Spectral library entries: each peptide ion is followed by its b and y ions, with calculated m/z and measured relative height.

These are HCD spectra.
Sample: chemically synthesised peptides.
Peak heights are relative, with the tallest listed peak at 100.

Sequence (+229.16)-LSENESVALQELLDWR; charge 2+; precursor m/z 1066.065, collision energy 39
1429.737[1] <b11>
1329.716[2] <y11>
1300.695[1] <b10>
1172.636[3] <b9>
1143.616[2] <y9>
1072.579[1] <y8>
1059.552[8] <b8>
988.515[6] <b7>
959.495[2] <y7>
889.446[8] <b6>
831.436[1] <y6>
802.414[6] <b5>
702.393[4] <y5>
673.372[5] <b4>
589.309[1] <y4>
559.329[6] <b3>
476.225[2] <y3>
430.286[6] <b2>
361.198[100] <y2>
343.254[14] <b1>
175.119[11] <y1>

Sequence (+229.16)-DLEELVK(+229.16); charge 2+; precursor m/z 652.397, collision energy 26
959.597[50] <y6>
928.519[68] <b6>
846.513[39] <y5>
829.450[49] <b5>
717.471[62] <y4>
716.366[64] <b4>
588.428[74] <y3>
587.324[73] <b3>
475.344[41] <y2>
458.281[34] <b2>
376.276[100] <y1>
345.197[68] <b1>

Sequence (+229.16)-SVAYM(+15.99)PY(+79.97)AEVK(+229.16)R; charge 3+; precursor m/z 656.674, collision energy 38
1171.607[16] <y7>
897.451[6] <b11 2+>
831.525[9] <y5>
797.406[25] <b5>
776.875[3] <y10 2+>
760.488[3] <y4>
741.357[4] <y9 2+>
659.825[6] <y8 2+>
650.371[100] <b4>
631.445[6] <y3>
586.307[83] <y7 2+>
532.377[6] <y2>
487.308[96] <b3>
416.271[60] <b2>
380.748[14] <y4 2+>
317.202[44] <b1>
316.226[57] <y3 2+>
266.692[27] <y2 2+>
175.119[77] <y1>

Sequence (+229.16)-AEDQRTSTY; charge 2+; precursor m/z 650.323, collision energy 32
999.438[4] <y8>
870.395[4] <y7>
755.368[81] <y6>
673.335[4] <b4>
627.310[3] <y5>
559.786[7] <b8 2+>
545.277[100] <b3>
509.262[3] <b7 2+>
465.746[2] <b6 2+>
430.250[7] <b2>
415.222[7] <b5 2+>
301.207[5] <b1>
283.129[5] <y2>
182.081[3] <y1>

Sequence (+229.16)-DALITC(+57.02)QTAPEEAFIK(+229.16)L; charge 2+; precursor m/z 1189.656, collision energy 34
1849.993[3] <y14>
1736.909[17] <y13>
1635.861[9] <y12>
1629.799[3] <b13>
1475.831[7] <y11>
1347.772[17] <y10>
1246.724[21] <y9>
1203.624[38] <b9>
1175.687[75] <y8>
1132.587[26] <b8>
1124.108[19] <b16 2+>
1078.635[3] <y7>
1031.539[19] <b7>
949.592[10] <y6>
903.481[15] <b6>
820.549[19] <y5>
749.512[21] <y4>
743.450[29] <b5>
642.402[78] <b4>
602.444[24] <y3>
529.318[100] <b3>
489.360[51] <y2>
416.234[46] <b2>
345.197[29] <b1>

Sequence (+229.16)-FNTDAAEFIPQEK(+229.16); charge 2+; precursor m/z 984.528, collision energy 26
1592.779[6] <b12>
1591.817[3] <y12>
1477.774[2] <y11>
1463.737[3] <b11>
1376.726[3] <y10>
1261.699[18] <y9>
1238.625[53] <b9>
1190.662[6] <y8>
1125.541[23] <b8>
1119.625[6] <y7>
990.582[9] <y6>
978.473[15] <b7>
849.430[9] <b6>
843.514[10] <y5>
778.393[8] <b5>
730.430[100] <y4>
707.356[31] <b4>
633.377[1] <y3>
592.329[4] <b3>
505.318[7] <y2>
491.282[5] <b2>
377.239[7] <b1>
376.276[18] <y1>

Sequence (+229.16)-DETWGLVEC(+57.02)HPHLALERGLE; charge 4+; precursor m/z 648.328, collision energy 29
1134.627[20] <y10>
1030.541[4] <b7>
931.472[30] <b6>
915.470[51] <y16 2+>
900.515[7] <y8>
886.959[15] <y15 2+>
845.896[8] <b12 2+>
830.417[100] <y14 2+>
818.388[75] <b5>
787.431[13] <y7>
780.883[59] <y13 2+>
761.367[14] <b4>
716.362[28] <y12 2+>
636.346[4] <y11 2+>
610.649[9] <y16 3+>
591.642[8] <y15 3+>
575.287[42] <b3>
567.817[11] <y10 2+>
553.947[14] <y14 3+>
474.240[10] <b2>

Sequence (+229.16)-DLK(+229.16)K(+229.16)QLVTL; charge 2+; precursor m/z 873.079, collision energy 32
1400.960[4] <y8>
1287.876[1] <y7>
930.619[4] <y6>
815.539[4] <b3>
807.531[43] <b8 2+>
757.008[100] <b7 2+>
707.473[60] <b6 2+>
700.984[48] <y8 2+>
650.931[28] <b5 2+>
644.442[2] <y7 2+>
586.902[9] <b4 2+>
458.281[3] <b2>
345.197[8] <b1>
233.150[1] <y2>